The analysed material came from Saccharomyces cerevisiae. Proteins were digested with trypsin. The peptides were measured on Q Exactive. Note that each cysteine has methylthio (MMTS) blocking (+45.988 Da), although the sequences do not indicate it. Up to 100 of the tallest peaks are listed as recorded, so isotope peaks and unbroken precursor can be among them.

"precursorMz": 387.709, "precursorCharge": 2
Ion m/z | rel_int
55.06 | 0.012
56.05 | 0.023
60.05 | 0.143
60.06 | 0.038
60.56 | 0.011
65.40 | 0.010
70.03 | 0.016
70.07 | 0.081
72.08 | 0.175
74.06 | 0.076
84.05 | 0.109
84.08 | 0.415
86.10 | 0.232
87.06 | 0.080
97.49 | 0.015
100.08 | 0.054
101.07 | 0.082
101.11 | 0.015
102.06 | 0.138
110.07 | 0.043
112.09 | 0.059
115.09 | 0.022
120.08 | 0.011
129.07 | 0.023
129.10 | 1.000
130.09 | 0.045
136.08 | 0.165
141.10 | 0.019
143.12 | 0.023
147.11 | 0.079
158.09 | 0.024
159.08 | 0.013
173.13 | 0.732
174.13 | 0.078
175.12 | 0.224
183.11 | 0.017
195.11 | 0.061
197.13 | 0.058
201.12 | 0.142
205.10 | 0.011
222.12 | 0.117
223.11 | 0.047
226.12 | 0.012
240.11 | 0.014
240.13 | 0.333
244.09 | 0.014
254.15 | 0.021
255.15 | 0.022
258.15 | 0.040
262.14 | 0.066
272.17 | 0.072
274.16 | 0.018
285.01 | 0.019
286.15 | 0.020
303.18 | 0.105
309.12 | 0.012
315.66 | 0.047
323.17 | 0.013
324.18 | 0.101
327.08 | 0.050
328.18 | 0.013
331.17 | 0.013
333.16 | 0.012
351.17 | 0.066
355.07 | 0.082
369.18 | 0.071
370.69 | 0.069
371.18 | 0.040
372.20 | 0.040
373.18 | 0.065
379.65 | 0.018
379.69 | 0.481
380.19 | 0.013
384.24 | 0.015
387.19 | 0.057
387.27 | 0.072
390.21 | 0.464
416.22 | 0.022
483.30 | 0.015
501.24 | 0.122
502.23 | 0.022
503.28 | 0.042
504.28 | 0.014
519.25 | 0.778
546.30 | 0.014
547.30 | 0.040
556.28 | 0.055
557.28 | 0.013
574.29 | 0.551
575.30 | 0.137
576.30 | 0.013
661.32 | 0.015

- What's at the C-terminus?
  Arginine [R].

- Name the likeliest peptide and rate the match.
  TVGTSGPR - 95%

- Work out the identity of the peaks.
  - 175.12: y1 +R
- 272.17: y2 +P
- 416.22: y4 +SG
- 574.29: y6 +GT
- 201.12: b2 +TV
- 258.15: b3 +G
- 158.09: y1-NH3
- 255.15: y2-NH3
- 556.28: y6-H2O
- 328.18: y7-H2O++
- 183.11: b2-H2O
- 240.13: b3-H2O
- 74.06: a1
- 173.13: a2
- 60.05: imm(S)
- 70.07: imm(P)
- 72.08: imm(V)
- 112.09: imm(R-NH3)
- 174.13: a2 isotope
- 575.30: y6 isotope
- 576.30: y6 2nd isotope

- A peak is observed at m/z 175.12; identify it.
  mz=175.12; ion=y1; description=the last residue (R), charge 1+

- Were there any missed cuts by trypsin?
  Missed sites: 0.

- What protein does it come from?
  Phospholipid-transporting ATPase DNF1 (DNF1, P32660), residues 339 to 346.